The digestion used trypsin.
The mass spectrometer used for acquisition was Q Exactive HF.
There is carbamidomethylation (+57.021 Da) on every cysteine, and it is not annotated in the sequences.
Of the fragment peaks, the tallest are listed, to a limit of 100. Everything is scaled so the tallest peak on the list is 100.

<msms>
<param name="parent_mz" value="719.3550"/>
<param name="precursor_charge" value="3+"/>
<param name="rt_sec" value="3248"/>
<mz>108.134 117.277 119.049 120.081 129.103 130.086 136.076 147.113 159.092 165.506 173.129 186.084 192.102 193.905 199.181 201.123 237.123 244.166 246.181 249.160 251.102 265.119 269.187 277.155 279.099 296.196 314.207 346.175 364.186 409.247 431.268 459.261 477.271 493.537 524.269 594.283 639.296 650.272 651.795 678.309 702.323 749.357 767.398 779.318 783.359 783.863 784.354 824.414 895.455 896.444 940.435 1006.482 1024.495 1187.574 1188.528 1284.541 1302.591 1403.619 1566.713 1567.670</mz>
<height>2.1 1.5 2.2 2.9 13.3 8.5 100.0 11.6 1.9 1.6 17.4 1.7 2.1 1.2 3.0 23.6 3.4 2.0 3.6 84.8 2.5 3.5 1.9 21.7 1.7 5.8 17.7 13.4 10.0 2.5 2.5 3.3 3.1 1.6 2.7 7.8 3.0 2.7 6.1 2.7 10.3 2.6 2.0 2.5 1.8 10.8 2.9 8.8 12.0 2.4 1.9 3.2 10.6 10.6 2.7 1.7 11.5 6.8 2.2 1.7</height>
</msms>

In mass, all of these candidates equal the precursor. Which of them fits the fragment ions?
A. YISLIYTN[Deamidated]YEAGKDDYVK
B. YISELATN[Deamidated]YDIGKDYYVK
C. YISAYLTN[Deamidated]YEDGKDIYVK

Selected: A, YISLIYTN[Deamidated]YEAGKDDYVK. Matched b and y fragment ions: 21 for A, 6 for B and 6 for C.

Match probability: 99%
Peak annotations:
m/z 129.103: y1-H2O
m/z 130.086: y1-NH3
m/z 136.076: imm(Y)
m/z 147.113: y1
m/z 173.129: int IS-CO
m/z 201.123: int IS
m/z 237.123: int YT-CO
m/z 246.181: y2
m/z 249.160: a2
m/z 251.102: int N[Deamidated]Y-CO
m/z 265.119: int YT
m/z 277.155: b2
m/z 279.099: int N[Deamidated]Y
m/z 296.196: int ISL-H2O
m/z 314.207: int ISL
m/z 346.175: b3-H2O
m/z 364.186: b3
m/z 409.247: y3
m/z 459.261: b4-H2O
m/z 477.271: b4
m/z 524.269: y4
m/z 594.283: y10²⁺
m/z 639.296: y5
m/z 651.795: y11²⁺
m/z 702.323: y12²⁺
m/z 767.398: y6
m/z 783.863: y13²⁺
m/z 824.414: y7
m/z 895.455: y8
m/z 940.435: y16²⁺
m/z 1006.482: y9-H2O
m/z 1024.495: y9
m/z 1187.574: y10
m/z 1302.591: y11
m/z 1403.619: y12
m/z 1566.713: y13